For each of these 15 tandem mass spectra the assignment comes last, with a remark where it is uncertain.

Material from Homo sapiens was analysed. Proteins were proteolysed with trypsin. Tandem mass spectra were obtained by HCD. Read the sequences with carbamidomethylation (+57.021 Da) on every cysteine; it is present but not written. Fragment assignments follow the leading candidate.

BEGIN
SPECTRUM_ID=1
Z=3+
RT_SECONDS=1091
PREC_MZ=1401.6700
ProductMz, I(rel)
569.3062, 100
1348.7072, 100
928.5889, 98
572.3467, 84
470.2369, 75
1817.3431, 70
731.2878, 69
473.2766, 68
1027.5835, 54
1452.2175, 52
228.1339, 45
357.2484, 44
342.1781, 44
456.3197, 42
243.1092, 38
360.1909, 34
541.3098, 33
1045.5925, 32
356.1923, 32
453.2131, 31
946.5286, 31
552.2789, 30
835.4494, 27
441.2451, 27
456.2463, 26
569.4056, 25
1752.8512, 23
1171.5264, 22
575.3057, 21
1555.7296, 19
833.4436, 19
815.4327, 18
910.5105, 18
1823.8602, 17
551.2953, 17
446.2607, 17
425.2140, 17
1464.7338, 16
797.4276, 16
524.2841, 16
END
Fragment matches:
ion	m/z
y4+	446.2607
y5+	575.3057
y7+	835.4494
y12+	1348.7072
y16+	1752.8512
y17+	1823.8602
y27++	1452.2175
y35++	1817.3431
b2+	228.1339
b3+	356.1923
b4+	470.2369
b5+	569.3062
b4-NH3+	453.2131
b5-H2O+	551.2953
b5-NH3+	552.2789
a5+	541.3098
int QN	243.1092
int QNV	342.1781
int PQSK	441.2451
Candidates, best first:
  VQQNVPSGTDTGDPQSKPLGDWAAGTMDPESSIFIEDAIK selected as M+1, 0.90
Backbone bonds with an ion: 11 of 39
Taxon: Homo sapiens

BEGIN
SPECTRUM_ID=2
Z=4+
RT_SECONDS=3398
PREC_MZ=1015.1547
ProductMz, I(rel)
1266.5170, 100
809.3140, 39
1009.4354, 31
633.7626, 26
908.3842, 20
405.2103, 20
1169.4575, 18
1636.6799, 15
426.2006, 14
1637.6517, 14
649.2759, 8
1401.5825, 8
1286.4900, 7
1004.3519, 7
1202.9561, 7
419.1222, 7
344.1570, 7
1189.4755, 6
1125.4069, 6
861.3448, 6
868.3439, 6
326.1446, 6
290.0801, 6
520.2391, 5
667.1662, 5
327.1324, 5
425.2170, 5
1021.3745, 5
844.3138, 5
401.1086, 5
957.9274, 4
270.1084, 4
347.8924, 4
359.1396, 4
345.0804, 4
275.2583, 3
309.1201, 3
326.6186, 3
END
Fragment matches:
ion	m/z
y3+	405.2103
y4+	520.2391
y5+	649.2759
y6+	809.3140
y7+	908.3842
y8+	1009.4354
y9+	1169.4575
y10+	1266.5170
y10++	633.7626
y13+	1636.6799
b3+	344.1570
b7+	861.3448
b8+	1021.3745
b3-H2O+	326.1446
b3-NH3+	327.1324
b4-H2O+	425.2170
b4-NH3+	426.2006
b7-NH3+	844.3138
b8-NH3+	1004.3519
b21-NH3++	1202.9561
int PDG	270.1084
int CE	290.0801
int PCT	359.1396
int CEE	419.1222
Candidates, best first:
  QNTVCEECPDGTYSDEANHVDPCLPCTVCEDTER, 0.90
Mass error: +2.1 ppm
Backbone bonds with an ion: 12 of 33
Taxon: Homo sapiens

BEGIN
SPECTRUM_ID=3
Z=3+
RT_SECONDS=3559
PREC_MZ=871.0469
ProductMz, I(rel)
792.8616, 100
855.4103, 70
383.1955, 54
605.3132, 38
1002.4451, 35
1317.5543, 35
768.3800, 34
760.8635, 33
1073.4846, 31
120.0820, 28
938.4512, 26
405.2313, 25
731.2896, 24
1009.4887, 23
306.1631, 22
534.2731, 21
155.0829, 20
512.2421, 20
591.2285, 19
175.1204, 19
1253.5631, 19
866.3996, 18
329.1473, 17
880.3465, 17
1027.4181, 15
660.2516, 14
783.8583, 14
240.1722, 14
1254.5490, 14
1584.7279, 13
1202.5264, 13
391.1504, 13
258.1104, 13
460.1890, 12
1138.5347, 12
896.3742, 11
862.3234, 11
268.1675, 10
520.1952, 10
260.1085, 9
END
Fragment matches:
ion	m/z
y1+	175.1204
y2+	306.1631
y3+	405.2313
y4+	534.2731
y5+	605.3132
y6+	768.3800
y7+	855.4103
y8+	1002.4451
y9+	1073.4846
y10+	1202.5264
y11+	1317.5543
y14+	1584.7279
y14++	792.8616
y15++	866.3996
b3+	391.1504
b4+	520.1952
b5+	591.2285
b8+	880.3465
b9+	1027.4181
y8-CH4SO+	938.4512
y9-CH4SO+	1009.4887
y10-CH4SO+	1138.5347
y11-CH4SO+	1253.5631
y14-CH4SO++	760.8635
y14-H2O++	783.8583
b8-H2O+	862.3234
int PG	155.0829
int QE	258.1104
int MQ	260.1085
int PGI	268.1675
int QEA	329.1473
int PGID	383.1955
int MQEA	460.1890
int PGIDE	512.2421
imm. F	120.0820
Candidates, best first:
  MMQEAMSAFPGIDEAM[+15.9949]SYAEVMR, 0.99
Mass error: +9.8 ppm
Backbone bonds with an ion: 16 of 22
Taxon: Homo sapiens

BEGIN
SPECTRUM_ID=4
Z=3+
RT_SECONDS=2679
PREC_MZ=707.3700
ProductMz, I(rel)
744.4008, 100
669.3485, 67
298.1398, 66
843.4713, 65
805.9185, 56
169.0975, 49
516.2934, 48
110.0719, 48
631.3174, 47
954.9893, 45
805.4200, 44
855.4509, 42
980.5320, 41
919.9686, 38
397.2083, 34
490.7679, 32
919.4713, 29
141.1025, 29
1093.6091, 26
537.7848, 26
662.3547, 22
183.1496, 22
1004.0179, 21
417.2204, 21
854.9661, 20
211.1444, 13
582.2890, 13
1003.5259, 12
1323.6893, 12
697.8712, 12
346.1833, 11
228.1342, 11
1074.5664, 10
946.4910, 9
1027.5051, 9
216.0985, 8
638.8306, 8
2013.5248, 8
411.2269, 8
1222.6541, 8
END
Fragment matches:
ion	m/z
y3+	346.1833
y4+	417.2204
y5+	516.2934
y6+	631.3174
y7+	744.4008
y8+	843.4713
y9+	980.5320
y9++	490.7679
y10+	1093.6091
y11+	1222.6541
y12+	1323.6893
y12++	662.3547
y13++	697.8712
y15++	805.4200
y16++	854.9661
y17++	919.4713
y18++	954.9893
y19++	1003.5259
y19+++	669.3485
b2+	211.1444
b4+	411.2269
b12++	638.8306
y18-NH3++	946.4910
a2+	183.1496
int PA-CO	141.1025
int PA	169.0975
int SQ	216.0985
int VAG	228.1342
int PAE	298.1398
int PAEV	397.2083
imm. H	110.0719
y15++ isotope	805.9185
y17++ isotope	919.9686
Candidates, best first:
  IPAEVSQATELHVLDVAGNR selected as M+1, 0.50
  IPAEVSQ[+0.9840]ATELHVLDVAGNR, 0.40
Taxon: Homo sapiens

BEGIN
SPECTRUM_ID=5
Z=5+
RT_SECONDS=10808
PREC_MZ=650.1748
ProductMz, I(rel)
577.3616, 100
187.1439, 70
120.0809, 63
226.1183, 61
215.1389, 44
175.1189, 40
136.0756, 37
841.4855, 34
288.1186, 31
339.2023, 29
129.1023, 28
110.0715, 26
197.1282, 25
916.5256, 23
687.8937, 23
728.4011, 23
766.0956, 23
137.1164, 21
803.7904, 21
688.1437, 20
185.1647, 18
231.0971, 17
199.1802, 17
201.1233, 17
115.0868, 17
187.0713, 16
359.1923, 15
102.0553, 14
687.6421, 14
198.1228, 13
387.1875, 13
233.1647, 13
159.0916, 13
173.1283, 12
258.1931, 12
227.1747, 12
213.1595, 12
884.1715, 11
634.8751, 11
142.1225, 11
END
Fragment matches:
ion	m/z
y1+	175.1189
y10++	577.3616
y11++	634.8751
y20+++	728.4011
y21+++	766.0956
y22+++	803.7904
y23+++	841.4855
y24+++	884.1715
y25+++	916.5256
b2+	215.1389
b2-H2O+	197.1282
a2+	187.1439
int IV-CO	185.1647
int EG	187.0713
int PQ-CO	198.1228
int LL-CO	199.1802
int IV	213.1595
int PQ	226.1183
int LL	227.1747
int TE	231.0971
int TEG	288.1186
int PQL	339.2023
int TEGV	387.1875
imm. E	102.0553
Candidates, best first:
  ITEGVPQLLIVLTADRSGDDVRNPSVVVKR, 0.90
Mass error: +8.6 ppm
Backbone bonds with an ion: 10 of 29
Taxon: Homo sapiens

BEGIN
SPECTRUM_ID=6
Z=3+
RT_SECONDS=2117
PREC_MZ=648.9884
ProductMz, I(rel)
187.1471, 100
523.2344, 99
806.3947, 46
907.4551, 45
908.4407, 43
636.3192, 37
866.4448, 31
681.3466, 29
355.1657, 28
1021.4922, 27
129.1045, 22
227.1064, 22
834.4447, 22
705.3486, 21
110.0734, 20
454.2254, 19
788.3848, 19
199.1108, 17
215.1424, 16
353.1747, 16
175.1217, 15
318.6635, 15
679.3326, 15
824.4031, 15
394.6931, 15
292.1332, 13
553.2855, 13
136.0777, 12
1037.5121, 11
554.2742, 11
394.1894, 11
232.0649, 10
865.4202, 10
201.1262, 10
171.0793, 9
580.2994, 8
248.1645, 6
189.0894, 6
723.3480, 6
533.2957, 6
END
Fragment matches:
ion	m/z
y1+	175.1217
b5+	394.1894
b6+	523.2344
b7+	636.3192
b7++	318.6635
b8+	723.3480
b9+	824.4031
b11+	1037.5121
b8-H2O+	705.3486
b8-H2O++	353.1747
b9-H2O+	806.3947
imm. H	110.0734
imm. Y	136.0777
Candidates, best first:
  HGAGAEISTVNPEQ[+0.9840]YSKR, 0.55
  HGAGAEISTVNPEQYSKR selected as M+1, 0.25
  HGAGAEISTVN[+0.9840]PEQYSKR, 0.05

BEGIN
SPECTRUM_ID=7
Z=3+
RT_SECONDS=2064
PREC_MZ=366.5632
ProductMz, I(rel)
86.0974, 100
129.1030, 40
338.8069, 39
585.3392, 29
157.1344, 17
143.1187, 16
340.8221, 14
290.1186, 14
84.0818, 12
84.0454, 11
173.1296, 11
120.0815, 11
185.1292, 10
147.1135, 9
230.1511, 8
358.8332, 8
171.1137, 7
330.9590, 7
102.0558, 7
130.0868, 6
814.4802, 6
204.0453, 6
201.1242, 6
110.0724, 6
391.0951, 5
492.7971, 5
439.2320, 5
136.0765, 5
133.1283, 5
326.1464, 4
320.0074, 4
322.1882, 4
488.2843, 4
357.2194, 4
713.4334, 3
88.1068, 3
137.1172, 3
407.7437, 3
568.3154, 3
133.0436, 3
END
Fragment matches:
ion	m/z
y1+	147.1135
y4+	488.2843
y5+	585.3392
y6+	713.4334
y6++	357.2194
y7+	814.4802
y7++	407.7437
y9++	492.7971
b2+	185.1292
y1-H2O+	129.1030
y1-NH3+	130.0868
y5-NH3+	568.3154
a2+	157.1344
int AV-CO	143.1187
int AV	171.1137
int VT-CO	173.1296
int VT	201.1242
int TK	230.1511
int PNN	326.1464
int PNNI	439.2320
imm. K-NH3	84.0818
imm. L/I	86.0974
Candidates, best first:
  LAVTKPNNIK, 0.99
Mass error: +6.7 ppm
Backbone bonds with an ion: 7 of 9
Taxon: Homo sapiens

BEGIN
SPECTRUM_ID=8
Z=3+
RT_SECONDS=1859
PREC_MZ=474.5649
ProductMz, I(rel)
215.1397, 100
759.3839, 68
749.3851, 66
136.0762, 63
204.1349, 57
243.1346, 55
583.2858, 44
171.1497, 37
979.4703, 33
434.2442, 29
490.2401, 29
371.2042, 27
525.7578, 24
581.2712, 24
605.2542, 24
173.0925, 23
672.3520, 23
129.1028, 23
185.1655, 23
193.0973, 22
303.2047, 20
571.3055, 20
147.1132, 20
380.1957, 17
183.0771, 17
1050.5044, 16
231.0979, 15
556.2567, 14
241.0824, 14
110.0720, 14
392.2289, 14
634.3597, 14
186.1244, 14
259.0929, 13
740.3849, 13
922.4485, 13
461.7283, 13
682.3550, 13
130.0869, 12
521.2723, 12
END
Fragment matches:
ion	m/z
y1+	147.1132
y2+	204.1349
y3+	303.2047
y4+	434.2442
y5+	571.3055
y6+	672.3520
y7+	759.3839
y7++	380.1957
y8+	922.4485
y8++	461.7283
y9+	979.4703
y9++	490.2401
y10+	1050.5044
y10++	525.7578
b2+	243.1346
y1-H2O+	129.1028
y1-NH3+	130.0869
y2-H2O+	186.1244
y11-H2O++	581.2712
a2+	215.1397
int Q[+0.9840]E-CO	231.0979
int Q[+0.9840]E-H2O	241.0824
int Q[+0.9840]E	259.0929
imm. H	110.0720
imm. Y	136.0762
Candidates, best first:
  LQ[+0.9840]EAGYSTHMVGK, 0.99
Mass error: +5.1 ppm
Backbone bonds with an ion: 11 of 12
Taxon: Homo sapiens

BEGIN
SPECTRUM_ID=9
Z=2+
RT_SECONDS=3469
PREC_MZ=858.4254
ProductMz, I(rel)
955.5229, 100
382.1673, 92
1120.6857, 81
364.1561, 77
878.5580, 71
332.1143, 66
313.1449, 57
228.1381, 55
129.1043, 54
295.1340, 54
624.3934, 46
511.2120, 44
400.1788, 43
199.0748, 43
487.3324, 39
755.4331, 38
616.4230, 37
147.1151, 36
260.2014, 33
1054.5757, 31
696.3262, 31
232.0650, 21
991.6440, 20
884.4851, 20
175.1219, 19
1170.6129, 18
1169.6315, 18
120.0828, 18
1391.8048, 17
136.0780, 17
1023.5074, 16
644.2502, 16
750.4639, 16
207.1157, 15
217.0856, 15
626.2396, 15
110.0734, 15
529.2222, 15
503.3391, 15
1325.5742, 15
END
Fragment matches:
ion	m/z
y1+	147.1151
y2+	260.2014
y4+	487.3324
y5+	624.3934
y6+	755.4331
y7+	884.4851
y8+	955.5229
y1-H2O+	129.1043
b12-H2O+	1325.5742
int SED	332.1143
imm. H	110.0734
Candidates, best first:
  [+43.0058]-TVSSEDVAEMHNILK, 0.90
Mass error: +9.7 ppm
Backbone bonds with an ion: 7 of 14
Taxon: Homo sapiens

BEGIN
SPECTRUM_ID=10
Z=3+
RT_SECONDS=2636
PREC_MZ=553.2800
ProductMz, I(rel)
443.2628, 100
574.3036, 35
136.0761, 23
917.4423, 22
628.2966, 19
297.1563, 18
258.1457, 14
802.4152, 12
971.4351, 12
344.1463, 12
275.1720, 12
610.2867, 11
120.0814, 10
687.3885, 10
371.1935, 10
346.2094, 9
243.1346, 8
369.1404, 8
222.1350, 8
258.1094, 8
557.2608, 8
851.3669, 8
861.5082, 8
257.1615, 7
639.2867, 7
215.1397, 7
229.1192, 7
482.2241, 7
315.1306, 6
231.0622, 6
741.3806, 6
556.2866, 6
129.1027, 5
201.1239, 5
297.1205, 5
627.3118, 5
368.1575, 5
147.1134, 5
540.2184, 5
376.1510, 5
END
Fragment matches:
ion	m/z
y1+	147.1134
y2+	275.1720
y3+	346.2094
y4+	443.2628
y4++	222.1350
y5+	574.3036
y6+	687.3885
y7+	802.4152
y8+	917.4423
b2+	243.1346
b3+	371.1935
b5+	557.2608
b6+	628.2966
b7+	741.3806
b9+	971.4351
y1-H2O+	129.1027
y2-H2O+	257.1615
y2-NH3+	258.1457
b6-H2O+	610.2867
a2+	215.1397
int ID-CO	201.1239
int ID	229.1192
int DD	231.0622
int EQ	258.1094
int EQG-H2O	297.1205
int PAQ	297.1563
int EQG	315.1306
int IDD	344.1463
Candidates, best first:
  LEQGQ[+0.9840]AIDDLMPAQK, 0.65
  LEQGQAIDDLMPAQK selected as M+1, 0.15
  LEQ[+0.9840]GQAIDDLMPAQK, 0.10
Taxon: Homo sapiens

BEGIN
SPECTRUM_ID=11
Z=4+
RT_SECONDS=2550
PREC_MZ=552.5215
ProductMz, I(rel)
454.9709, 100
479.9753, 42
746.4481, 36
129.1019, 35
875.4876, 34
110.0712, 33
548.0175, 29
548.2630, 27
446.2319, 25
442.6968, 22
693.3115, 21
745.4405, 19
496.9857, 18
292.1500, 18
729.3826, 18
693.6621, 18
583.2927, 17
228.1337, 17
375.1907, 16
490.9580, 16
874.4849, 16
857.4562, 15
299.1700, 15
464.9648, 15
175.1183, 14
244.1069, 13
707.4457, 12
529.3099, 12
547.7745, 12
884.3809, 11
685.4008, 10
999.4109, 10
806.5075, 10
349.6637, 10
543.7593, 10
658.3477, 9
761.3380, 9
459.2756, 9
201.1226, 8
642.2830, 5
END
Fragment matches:
ion	m/z
y1+	175.1183
y4+	446.2319
y5+	583.2927
y5++	292.1500
y6++	349.6637
y8+	884.3809
y8++	442.6968
y9+	999.4109
y12++	642.2830
y14++	761.3380
b6+	685.4008
parent-NH3++++	548.0175
imm. H	110.0712
parent-NH3++++ isotope	548.2630
Candidates, best first:
  KGWLSLHTGNLDGEDHAAER selected as M+1, 0.90
Backbone bonds with an ion: 8 of 19
Taxon: Homo sapiens

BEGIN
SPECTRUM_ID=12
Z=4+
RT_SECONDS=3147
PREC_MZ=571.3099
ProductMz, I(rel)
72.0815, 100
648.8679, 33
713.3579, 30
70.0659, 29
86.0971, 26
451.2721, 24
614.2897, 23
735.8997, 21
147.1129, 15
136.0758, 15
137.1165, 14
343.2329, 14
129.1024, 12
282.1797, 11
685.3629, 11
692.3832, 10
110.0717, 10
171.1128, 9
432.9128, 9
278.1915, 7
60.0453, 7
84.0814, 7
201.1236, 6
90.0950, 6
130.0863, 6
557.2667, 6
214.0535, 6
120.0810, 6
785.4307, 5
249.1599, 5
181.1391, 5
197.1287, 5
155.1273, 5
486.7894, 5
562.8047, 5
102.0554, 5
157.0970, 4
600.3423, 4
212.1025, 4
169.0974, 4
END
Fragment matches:
ion	m/z
y1+	147.1129
y3+	343.2329
y11++	600.3423
y12++	648.8679
y12+++	432.9128
y13++	692.3832
y14++	735.8997
y15++	785.4307
b5+	557.2667
b6+	614.2897
b7+	713.3579
y1-H2O+	129.1024
y1-NH3+	130.0863
a7+	685.3629
int GV	157.0970
int PV	197.1287
int PN	212.1025
imm. S	60.0453
imm. P	70.0659
imm. V	72.0815
imm. K-NH3	84.0814
imm. L/I	86.0971
Candidates, best first:
  RPTSN[+0.9840]GVVSSPNSTSRPTLPVK, 0.90
Mass error: +3.4 ppm
Backbone bonds with an ion: 9 of 21
Taxon: Homo sapiens

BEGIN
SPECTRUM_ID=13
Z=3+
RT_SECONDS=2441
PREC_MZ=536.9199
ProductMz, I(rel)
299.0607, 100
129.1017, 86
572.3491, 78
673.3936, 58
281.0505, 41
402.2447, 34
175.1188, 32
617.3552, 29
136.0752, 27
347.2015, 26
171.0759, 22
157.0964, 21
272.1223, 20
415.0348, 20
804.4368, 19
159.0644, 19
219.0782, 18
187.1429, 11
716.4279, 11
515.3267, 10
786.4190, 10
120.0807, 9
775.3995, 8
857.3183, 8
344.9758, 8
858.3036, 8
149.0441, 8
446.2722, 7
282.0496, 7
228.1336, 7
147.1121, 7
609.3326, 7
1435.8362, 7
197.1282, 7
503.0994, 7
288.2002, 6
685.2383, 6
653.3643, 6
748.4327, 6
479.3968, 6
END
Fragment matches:
ion	m/z
y1+	175.1188
y2+	288.2002
y3+	402.2447
y4+	515.3267
y5+	572.3491
y6+	673.3936
y7+	804.4368
b2+	157.0964
b3+	272.1223
y7-H2O+	786.4190
a2+	129.1017
int IN	228.1336
Candidates, best first:
  GVDMEGSQMTGINLR selected as M+1, 0.90
Backbone bonds with an ion: 9 of 14
Taxon: Homo sapiens

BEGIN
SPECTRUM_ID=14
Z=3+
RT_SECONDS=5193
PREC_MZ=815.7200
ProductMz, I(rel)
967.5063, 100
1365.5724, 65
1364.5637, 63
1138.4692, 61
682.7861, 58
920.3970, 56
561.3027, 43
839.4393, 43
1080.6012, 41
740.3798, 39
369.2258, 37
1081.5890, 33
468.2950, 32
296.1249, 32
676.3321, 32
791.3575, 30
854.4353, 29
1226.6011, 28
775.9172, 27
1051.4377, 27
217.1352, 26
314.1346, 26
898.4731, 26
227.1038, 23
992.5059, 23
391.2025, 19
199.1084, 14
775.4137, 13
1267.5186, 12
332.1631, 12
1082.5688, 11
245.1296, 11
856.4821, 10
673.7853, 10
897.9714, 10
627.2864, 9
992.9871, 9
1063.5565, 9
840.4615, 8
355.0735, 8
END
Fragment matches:
ion	m/z
y3+	391.2025
y5+	561.3027
y6+	676.3321
y7+	791.3575
y8+	920.3970
y9+	1051.4377
y10+	1138.4692
y11+	1267.5186
y12+	1364.5637
y12++	682.7861
b6+	740.3798
b7+	839.4393
b8+	967.5063
b9+	1080.6012
y12-H2O++	673.7853
b9-NH3+	1063.5565
int PE-CO	199.1084
int PE	227.1038
int PES-H2O	296.1249
int PES	314.1346
y12+ isotope	1365.5724
Candidates, best first:
  ILNHFDVQLPESMEDDGLSER selected as M+1, 0.90
Backbone bonds with an ion: 12 of 20
Taxon: Homo sapiens

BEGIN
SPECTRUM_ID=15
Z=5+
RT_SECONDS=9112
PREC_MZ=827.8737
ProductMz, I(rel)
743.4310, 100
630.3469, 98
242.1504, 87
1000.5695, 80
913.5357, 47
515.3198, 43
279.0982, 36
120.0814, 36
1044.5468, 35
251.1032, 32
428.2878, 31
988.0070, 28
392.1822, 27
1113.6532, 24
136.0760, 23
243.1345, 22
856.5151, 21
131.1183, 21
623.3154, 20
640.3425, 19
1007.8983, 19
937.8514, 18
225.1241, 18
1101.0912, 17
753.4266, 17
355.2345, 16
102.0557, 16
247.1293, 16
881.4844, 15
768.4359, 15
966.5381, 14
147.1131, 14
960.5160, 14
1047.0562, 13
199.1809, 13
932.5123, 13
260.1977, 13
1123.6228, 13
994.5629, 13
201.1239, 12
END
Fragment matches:
ion	m/z
y1+	147.1131
y2+	260.1977
y4+	428.2878
y5+	515.3198
y6+	630.3469
y7+	743.4310
y8+	856.5151
y9+	913.5357
y10+	1000.5695
y11+	1113.6532
b2+	242.1504
b3+	355.2345
b6+	640.3425
b7+	753.4266
b8+	881.4844
b9+	994.5629
b10+	1123.6228
b25+++	937.8514
b27+++	1007.8983
b2-NH3+	225.1241
b6-NH3+	623.3154
int LS	201.1239
int LE	243.1345
imm. E	102.0557
Candidates, best first:
  LQLNGNLQLELAQVLAQERPKLPEDPLLSGLLDSPALK selected as M+1, 0.90
Backbone bonds with an ion: 18 of 37
Taxon: Homo sapiens